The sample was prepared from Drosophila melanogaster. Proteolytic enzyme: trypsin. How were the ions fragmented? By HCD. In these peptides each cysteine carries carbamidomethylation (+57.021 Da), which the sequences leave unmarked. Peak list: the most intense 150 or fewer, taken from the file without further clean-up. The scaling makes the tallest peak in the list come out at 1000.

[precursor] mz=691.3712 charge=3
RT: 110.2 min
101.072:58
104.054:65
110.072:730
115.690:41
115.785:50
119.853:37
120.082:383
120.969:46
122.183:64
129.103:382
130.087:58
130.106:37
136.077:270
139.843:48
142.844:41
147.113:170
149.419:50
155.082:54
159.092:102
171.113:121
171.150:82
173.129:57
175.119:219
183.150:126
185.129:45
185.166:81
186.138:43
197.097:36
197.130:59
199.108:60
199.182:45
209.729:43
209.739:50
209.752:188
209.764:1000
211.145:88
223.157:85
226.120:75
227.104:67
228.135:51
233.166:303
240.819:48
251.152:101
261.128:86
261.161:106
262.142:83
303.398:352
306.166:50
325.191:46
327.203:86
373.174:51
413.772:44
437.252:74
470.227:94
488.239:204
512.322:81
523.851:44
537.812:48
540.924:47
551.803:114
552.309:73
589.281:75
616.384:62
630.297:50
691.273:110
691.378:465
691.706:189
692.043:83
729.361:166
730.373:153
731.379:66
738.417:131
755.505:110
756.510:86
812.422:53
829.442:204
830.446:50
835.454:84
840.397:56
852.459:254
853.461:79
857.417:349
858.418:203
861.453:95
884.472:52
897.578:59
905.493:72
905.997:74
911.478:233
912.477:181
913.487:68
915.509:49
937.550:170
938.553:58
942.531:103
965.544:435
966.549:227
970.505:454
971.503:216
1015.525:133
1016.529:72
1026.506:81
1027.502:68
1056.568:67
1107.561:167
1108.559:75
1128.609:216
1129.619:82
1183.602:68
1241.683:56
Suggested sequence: RIELPENLHIQYEYVR (99%)
Chemical formula: C94H146N26O27
Calculated monoisotopic mass: 2071.0851 Da
Error: +3.2 ppm
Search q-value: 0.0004
Taxon: Drosophila melanogaster
Neutral mass: 2071.092 Da
Order not shown by the fragments: R1-L4, P5-E6, Y12-E13, Y14-V15
Interpreted peaks: 101.072 [imm(Q)], 110.072 [imm(H)], 136.077 [imm(Y)], 175.119 [y1], 437.252 [y3], 512.322 [b4], 551.803 [b9++], 552.309 [b9++ isotope], 729.361 [y5], 738.417 [b6], 840.397 [y6-NH3], 852.459 [b7], 853.461 [b7 isotope], 857.417 [y6], 858.418 [y6 isotope], 937.550 [a8], 938.553 [a8 isotope], 965.544 [b8], 966.549 [b8 isotope], 970.505 [y7], 971.503 [y7 isotope], 1107.561 [y8], 1108.559 [y8 isotope]